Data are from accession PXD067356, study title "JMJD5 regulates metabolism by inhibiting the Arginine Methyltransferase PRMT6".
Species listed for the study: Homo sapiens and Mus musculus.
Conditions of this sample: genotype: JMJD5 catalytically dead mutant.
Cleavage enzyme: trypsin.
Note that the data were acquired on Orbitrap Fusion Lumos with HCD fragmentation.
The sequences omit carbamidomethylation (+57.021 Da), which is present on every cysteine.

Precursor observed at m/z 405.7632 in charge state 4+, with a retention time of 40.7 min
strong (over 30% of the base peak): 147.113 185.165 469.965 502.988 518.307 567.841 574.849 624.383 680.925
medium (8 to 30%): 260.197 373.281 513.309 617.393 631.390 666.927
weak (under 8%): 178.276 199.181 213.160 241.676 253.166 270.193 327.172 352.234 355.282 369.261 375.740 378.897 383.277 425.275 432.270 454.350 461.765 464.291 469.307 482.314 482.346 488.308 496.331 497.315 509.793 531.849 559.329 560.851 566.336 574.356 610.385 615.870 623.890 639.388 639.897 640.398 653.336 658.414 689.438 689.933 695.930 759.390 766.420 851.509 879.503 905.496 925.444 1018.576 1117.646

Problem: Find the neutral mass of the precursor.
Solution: Take the m/z, subtract 1.00728, multiply what remains by 4, and you get 1619.024 Da.

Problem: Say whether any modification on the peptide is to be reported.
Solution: No.

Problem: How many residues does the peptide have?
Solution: It contains 14 residues.

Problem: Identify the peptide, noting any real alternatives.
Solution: {"LVLRIPNRGIDLLK": "99%"}

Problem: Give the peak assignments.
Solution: 147.113 = y1, 185.165 = a2, 213.160 = b2, 241.676 = b4^2+, 260.197 = y2, 270.193 = int. LR, 369.261 = int. VLR, 373.281 = y3, 383.277 = int. LRI, 432.270 = y11^3+, 454.350 = a4, 469.965 = y12^3+, 482.346 = b4, 488.308 = y4, 502.988 = y13^3+, 513.309 = y9^2+, 560.851 = y10-H2O^2+, 615.870 = b11-NH3^2+, 624.383 = b11^2+, 639.388 = y11-NH3^2+, 640.398 = y6-H2O, 653.336 = int. PNRGID, 658.414 = y6, 680.925 = b12^2+, 695.930 = y12-NH3^2+

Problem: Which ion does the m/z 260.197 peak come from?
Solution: m/z 260.197 is y2: the last 2 residues (LK), charge 1+.

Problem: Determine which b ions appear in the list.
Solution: b2, b4, b11 and b12.